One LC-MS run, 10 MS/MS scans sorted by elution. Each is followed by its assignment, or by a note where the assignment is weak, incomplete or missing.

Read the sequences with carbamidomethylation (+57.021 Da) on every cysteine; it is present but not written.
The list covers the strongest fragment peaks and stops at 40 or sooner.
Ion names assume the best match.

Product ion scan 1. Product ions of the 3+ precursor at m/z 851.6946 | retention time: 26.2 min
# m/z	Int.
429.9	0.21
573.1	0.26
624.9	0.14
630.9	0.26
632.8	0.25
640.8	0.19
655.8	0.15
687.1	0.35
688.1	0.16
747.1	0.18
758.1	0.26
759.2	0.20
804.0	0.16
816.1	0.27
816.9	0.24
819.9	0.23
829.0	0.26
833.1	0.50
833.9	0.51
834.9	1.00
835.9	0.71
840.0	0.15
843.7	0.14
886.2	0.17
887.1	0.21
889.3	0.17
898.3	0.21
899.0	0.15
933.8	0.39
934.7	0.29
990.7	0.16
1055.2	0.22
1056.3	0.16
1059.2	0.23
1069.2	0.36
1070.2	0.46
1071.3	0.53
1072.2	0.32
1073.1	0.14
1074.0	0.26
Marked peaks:
m/z 833.9: b17 2+
m/z 833.1: y17 2+
m/z 933.8: b20 2+
m/z 687.1: y6
m/z 758.1: y7
m/z 829.0: y8
m/z 573.1: y5
m/z 630.9: y13 2+
m/z 898.3: b19 2+
m/z 747.1: b15 2+
m/z 886.2: y9
m/z 889.3: b9 or b19-H2O 2+
m/z 688.1: y6 isotope
m/z 990.7: b21 2+
ID: GGEQQSSSQDAAM[+15.9949]AESSGAANPEAEK
Estimated probability: 90%
Backbone bonds with an ion: 8 of 25
Residues whose order the peaks leave open: G1-Q9, D10-M13, A14-E15, P22-K26

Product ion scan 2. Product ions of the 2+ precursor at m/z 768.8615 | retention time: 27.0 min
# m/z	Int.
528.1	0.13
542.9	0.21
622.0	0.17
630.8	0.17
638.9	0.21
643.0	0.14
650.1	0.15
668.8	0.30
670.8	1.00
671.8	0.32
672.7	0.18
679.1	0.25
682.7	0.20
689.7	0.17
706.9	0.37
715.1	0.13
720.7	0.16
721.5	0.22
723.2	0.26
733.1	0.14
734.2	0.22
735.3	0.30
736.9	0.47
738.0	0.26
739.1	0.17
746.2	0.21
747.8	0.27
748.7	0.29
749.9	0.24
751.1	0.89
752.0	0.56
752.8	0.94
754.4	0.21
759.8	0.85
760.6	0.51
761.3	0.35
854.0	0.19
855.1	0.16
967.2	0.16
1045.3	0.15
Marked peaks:
m/z 759.8: precursor-H2O 2+
m/z 967.2: y7
ID: KELAQLTCECER
Estimated probability: 75%
Competing matches: KEIAQLTCECER 10%
The I/L forms fit the peaks equally well.

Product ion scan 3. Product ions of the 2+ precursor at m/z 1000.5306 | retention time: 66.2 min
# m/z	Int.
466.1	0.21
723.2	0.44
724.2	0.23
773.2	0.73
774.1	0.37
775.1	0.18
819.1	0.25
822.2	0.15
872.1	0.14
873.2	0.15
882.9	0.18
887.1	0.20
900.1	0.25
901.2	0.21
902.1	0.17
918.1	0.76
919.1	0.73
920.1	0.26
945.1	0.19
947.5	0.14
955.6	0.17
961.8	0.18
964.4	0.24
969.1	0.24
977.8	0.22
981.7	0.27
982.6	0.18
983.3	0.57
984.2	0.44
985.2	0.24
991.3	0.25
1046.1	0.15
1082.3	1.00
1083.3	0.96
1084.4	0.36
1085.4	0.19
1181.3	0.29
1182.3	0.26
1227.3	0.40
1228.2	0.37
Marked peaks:
m/z 1082.3: y10
m/z 918.1: b8
m/z 773.2: y7
m/z 1227.3: b11
m/z 774.1: y7 isotope
m/z 1228.2: b11 isotope
m/z 1181.3: y11
m/z 1182.3: y11 isotope
m/z 900.1: b8-H2O
m/z 819.1: b7
m/z 991.3: precursor-H2O 2+
m/z 872.1: y8
ID: GHSLFNYVPLVPSEEIAK
Estimated probability: 90%
Backbone bonds with an ion: 4 of 17
Residues whose order the peaks leave open: G1-Y7, P9-L10, P12-K18

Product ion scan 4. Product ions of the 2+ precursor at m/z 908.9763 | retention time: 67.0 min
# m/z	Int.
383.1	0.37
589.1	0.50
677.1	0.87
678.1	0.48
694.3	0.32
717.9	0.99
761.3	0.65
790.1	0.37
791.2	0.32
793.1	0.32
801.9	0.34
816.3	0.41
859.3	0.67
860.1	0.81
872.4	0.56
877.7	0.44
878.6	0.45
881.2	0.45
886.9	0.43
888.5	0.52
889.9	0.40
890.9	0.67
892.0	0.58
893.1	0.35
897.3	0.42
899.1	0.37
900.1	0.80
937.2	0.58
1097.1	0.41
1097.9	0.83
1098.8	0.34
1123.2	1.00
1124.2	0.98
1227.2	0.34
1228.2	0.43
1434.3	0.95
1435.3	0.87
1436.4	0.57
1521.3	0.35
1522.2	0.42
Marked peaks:
m/z 1123.2: y11
m/z 717.9: y14 2+
m/z 1434.3: y14
m/z 677.1: y7
m/z 1435.3: y14 isotope
m/z 900.1: precursor-H2O 2+
m/z 859.3: y17 2+
m/z 761.3: y15 2+
m/z 937.2: y9
m/z 678.1: y7 isotope
m/z 383.1: b4
m/z 790.1: y8
m/z 1521.3: y15
m/z 694.3: b7
ID: VPVSPTLGEFLGASEASR
Estimated probability: 90%
Backbone bonds with an ion: 7 of 17
Residues whose order the peaks leave open: P2-V3, P5-L7, G8-E9, G12-R18

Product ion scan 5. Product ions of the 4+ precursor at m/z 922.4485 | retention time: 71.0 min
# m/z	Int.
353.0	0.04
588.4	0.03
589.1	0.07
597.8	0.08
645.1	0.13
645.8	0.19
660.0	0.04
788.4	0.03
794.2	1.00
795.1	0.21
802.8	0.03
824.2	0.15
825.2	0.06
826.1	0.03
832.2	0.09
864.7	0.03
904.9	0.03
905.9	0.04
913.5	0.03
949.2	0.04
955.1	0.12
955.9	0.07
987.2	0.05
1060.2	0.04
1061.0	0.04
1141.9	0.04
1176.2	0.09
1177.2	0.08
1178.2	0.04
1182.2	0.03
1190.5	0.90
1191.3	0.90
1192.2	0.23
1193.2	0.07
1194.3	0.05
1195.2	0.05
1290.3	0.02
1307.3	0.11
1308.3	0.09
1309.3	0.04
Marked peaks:
m/z 794.2: y21 3+
m/z 1190.5: y21 2+
m/z 824.2: b9
m/z 955.1: y26 3+
m/z 1307.3: b14
m/z 1176.2: b13-H2O
m/z 1308.3: b14 isotope
m/z 1177.2: b13-H2O isotope
m/z 825.2: b9 isotope
m/z 1060.2: y19 2+
m/z 1141.9: y20 2+
m/z 864.7: y16 2+
ID: APIGVGDTIPDGTLPYFDENDQM[+15.9949]QNVSIHSLAAGK
Estimated probability: 60%
Competing matches: something else 40%

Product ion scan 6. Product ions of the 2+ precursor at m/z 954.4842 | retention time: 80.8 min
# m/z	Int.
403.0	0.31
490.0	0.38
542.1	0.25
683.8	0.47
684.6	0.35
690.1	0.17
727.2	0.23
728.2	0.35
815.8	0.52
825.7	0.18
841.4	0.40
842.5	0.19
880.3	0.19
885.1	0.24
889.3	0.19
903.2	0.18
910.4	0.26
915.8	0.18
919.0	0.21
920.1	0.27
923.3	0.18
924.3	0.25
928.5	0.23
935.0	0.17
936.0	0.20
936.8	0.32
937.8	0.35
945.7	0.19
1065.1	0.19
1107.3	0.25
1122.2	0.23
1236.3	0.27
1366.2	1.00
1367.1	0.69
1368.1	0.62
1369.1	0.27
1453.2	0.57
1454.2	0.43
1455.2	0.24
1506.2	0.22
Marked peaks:
m/z 1366.2: y12
m/z 1367.1: y12 isotope
m/z 1453.2: y13
m/z 683.8: y12 2+
m/z 1454.2: y13 isotope
m/z 841.4: y15 2+
m/z 490.0: y4
m/z 403.0: y3
m/z 542.1: b5
m/z 727.2: y13 2+
m/z 1122.2: y10
m/z 1065.1: y9
m/z 690.1: y6
ID: LLDISPFGLM[+15.9949]DSLSPMR
Estimated probability: 99%
Backbone bonds with an ion: 8 of 16
Residues whose order the peaks leave open: D3-I4, P6-F7, L9-D11, S12-L13, P15-R17

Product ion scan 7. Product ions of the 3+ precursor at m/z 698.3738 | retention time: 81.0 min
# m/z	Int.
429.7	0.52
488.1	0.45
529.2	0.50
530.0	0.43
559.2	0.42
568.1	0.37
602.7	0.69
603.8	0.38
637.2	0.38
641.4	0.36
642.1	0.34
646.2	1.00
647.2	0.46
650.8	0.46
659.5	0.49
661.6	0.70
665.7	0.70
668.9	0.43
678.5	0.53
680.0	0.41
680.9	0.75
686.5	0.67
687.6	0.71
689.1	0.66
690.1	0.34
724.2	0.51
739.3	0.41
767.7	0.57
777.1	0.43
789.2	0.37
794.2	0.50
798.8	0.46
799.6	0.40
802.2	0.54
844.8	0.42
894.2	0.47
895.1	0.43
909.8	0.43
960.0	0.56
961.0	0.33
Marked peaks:
m/z 602.7: b11 2+
m/z 767.7: b15 2+
m/z 960.0: b19 2+
m/z 802.2: b7
m/z 724.2: b14 2+ or y15 2+
m/z 529.2: b10 2+
m/z 488.1: y4
m/z 559.2: y5
ID: IM[+15.9949]QQEGVAALFSGVSATVLR
Estimated probability: 90%
Backbone bonds with an ion: 6 of 19
Residues whose order the peaks leave open: I1-V7, A8-L10, S12-S15, T17-L19

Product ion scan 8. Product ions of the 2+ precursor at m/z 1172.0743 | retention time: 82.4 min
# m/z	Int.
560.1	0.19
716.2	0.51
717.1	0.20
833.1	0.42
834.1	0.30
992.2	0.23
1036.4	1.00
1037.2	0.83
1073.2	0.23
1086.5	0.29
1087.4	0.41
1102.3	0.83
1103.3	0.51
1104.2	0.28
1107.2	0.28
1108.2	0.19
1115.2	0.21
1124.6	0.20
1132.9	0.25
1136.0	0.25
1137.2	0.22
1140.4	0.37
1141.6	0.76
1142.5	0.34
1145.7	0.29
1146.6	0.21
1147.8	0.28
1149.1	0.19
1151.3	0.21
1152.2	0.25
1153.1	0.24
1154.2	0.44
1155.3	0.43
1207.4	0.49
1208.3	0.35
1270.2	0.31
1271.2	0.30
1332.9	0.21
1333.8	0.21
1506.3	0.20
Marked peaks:
m/z 1036.4: y18 2+
m/z 716.2: y7
m/z 1087.4: y19 2+
m/z 1270.2: y11
m/z 1271.2: y11 isotope
m/z 1107.2: y10
m/z 1073.2: b10
m/z 992.2: y9
m/z 717.1: y7 isotope
m/z 560.1: y5
m/z 1108.2: y10 isotope
ID: GITPVFDEDVYDYLGVENAVK
Estimated probability: 90%
Backbone bonds with an ion: 7 of 20
Residues whose order the peaks leave open: G1-I2, P4-V10, Y13-L14, G15-V16, E17-K21

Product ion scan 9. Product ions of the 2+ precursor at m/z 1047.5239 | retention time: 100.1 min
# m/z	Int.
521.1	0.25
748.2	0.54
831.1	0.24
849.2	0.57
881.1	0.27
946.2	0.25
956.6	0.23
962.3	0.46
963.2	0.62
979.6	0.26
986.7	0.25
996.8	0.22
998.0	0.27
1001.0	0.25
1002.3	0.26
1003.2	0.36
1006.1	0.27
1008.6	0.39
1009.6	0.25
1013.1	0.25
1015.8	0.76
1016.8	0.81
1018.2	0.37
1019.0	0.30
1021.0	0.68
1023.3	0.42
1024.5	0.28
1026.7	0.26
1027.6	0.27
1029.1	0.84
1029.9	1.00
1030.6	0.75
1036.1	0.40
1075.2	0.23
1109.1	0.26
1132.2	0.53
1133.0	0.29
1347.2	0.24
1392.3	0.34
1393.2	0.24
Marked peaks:
m/z 849.2: y8
m/z 748.2: y7
m/z 1132.2: b10
m/z 962.3: y9
m/z 1392.3: y13
m/z 1133.0: b10 isotope
m/z 521.1: y5
m/z 831.1: y8-H2O
m/z 1393.2: y13 isotope
m/z 1075.2: y10
m/z 996.8: y18 2+
ID: TWVDSLGEMILTNLTTGDK
Estimated probability: 90%
Backbone bonds with an ion: 7 of 18
Residues whose order the peaks leave open: W2-L6, G7-M9, N13-L14, T15-K19

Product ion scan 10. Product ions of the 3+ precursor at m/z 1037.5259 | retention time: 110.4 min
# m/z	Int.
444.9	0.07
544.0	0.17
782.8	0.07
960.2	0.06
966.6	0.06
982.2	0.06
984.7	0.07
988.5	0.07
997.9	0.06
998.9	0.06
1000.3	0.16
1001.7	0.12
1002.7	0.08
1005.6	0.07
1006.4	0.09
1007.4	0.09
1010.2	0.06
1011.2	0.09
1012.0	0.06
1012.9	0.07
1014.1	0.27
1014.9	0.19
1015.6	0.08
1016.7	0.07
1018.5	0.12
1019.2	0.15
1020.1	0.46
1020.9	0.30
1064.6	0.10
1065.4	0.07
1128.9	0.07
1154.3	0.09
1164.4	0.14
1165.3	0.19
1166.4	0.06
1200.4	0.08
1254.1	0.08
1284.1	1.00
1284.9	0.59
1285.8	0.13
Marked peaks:
m/z 1284.1: y25 2+
m/z 1014.1: y19 2+
m/z 544.0: b5
m/z 1164.4: b23 2+ or y22 2+
m/z 1064.6: y20 2+
m/z 1200.4: y23 2+
ID: [+42.0106]-SGEEVPAAAETPAPLGEAM[+15.9949]DLMTALQLVLK
Estimated probability: 60%
Competing matches: [+42.0106]-SGEEVPAAAETPAPLGEAMDLM[+15.9949]TALQLVLK 30%
Positional isomers that this scan does not fully resolve.

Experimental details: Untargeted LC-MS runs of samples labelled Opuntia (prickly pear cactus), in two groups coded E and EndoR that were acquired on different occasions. Protein cleavage by trypsin. Method used for fragmentation: CID. Low-resolution MS/MS; allow 0.5 m/z on fragment masses.